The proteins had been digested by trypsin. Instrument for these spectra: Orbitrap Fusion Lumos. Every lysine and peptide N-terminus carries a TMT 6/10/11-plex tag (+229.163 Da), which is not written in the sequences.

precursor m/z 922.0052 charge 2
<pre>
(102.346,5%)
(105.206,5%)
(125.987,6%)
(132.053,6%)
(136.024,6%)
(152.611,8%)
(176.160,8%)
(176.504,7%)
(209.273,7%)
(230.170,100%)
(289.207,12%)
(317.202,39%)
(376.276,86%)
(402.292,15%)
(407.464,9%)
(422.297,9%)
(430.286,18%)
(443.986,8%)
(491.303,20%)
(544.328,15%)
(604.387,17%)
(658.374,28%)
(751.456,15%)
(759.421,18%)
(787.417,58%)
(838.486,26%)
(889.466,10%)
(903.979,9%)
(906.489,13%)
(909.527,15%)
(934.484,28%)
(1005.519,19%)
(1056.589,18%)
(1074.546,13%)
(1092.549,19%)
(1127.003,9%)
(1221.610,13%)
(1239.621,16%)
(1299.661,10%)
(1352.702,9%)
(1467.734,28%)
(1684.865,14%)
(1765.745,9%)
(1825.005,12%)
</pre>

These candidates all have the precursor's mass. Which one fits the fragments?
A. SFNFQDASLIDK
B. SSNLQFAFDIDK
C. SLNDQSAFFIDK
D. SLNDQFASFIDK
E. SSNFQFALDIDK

Which one? D, SLNDQFASFIDK.

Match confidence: 0.99
What each peak is:
mz,ion
376.28,y1
491.30,y2
604.39,y3
751.46,y4
838.49,y5
909.53,y6
1056.59,y7
317.20,b1
430.29,b2
544.33,b3
787.42,b5
934.48,b6
1005.52,b7
1092.55,b8
1239.62,b9
1352.70,b10
1467.73,b11
1074.55,b8-H2O
1221.61,b9-H2O
289.21,a1
402.29,a2
759.42,a5
906.49,a6
230.17,cleaved tag